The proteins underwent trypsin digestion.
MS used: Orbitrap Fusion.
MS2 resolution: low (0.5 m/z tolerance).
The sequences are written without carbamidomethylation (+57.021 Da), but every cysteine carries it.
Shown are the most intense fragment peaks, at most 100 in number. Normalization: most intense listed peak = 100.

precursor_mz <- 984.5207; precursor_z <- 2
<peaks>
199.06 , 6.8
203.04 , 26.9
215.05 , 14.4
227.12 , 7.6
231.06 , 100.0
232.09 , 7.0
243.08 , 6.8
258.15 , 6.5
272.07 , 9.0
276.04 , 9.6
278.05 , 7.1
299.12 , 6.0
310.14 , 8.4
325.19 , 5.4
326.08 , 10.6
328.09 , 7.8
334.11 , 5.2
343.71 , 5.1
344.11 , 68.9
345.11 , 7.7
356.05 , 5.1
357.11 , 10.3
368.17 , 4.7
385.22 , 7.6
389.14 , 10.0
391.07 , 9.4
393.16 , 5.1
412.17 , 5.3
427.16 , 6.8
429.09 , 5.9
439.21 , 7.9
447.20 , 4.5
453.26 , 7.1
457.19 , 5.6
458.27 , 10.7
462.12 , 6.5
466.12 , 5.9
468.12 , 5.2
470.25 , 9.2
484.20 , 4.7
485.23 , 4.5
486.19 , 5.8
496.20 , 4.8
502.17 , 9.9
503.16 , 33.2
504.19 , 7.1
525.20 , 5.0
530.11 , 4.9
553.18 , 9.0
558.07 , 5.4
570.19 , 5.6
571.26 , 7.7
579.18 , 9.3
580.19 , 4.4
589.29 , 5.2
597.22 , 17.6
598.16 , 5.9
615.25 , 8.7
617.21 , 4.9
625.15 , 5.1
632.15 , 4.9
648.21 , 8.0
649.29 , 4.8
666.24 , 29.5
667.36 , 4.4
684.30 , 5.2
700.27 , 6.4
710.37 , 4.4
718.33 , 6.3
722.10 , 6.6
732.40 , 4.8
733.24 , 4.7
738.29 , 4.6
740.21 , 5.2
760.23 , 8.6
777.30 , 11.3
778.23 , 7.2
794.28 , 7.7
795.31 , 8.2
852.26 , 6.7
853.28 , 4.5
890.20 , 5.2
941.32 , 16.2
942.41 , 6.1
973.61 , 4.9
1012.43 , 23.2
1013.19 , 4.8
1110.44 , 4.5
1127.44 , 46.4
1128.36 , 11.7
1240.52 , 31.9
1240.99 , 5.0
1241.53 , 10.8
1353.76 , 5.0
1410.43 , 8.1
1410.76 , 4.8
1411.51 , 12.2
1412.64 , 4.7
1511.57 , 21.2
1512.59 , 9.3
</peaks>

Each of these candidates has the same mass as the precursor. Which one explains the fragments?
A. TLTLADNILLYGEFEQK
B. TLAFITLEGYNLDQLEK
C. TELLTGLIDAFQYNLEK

It is C, TELLTGLIDAFQYNLEK. How many b and y ions match? 5 for A, 5 for B and 17 for C.

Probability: 0.99
Fragment ions: a2 203.04 | b2 231.06 | y2 276.04 | b3-H2O 326.08 | b3 344.11 | y3 389.14 | a4 429.09 | b4-H2O 439.21 | b4 457.19 | y4-NH3 486.19 | y4 503.16 | y4 M+1 504.19 | b6-H2O 597.22 | b6 615.25 | y5-H2O 648.21 | y5 666.24 | y5 M+1 667.36 | a7 700.27 | b7-H2O 710.37 | y6-NH3 777.30 | y6-NH3 M+1 778.23 | y6 794.28 | y7 941.32 | y7 M+1 942.41 | y8 1012.43 | y9-NH3 1110.44 | y9 1127.44 | y9 M+1 1128.36 | y10 1240.52 | y12 1410.76 | y13 1511.57 | y13 M+1 1512.59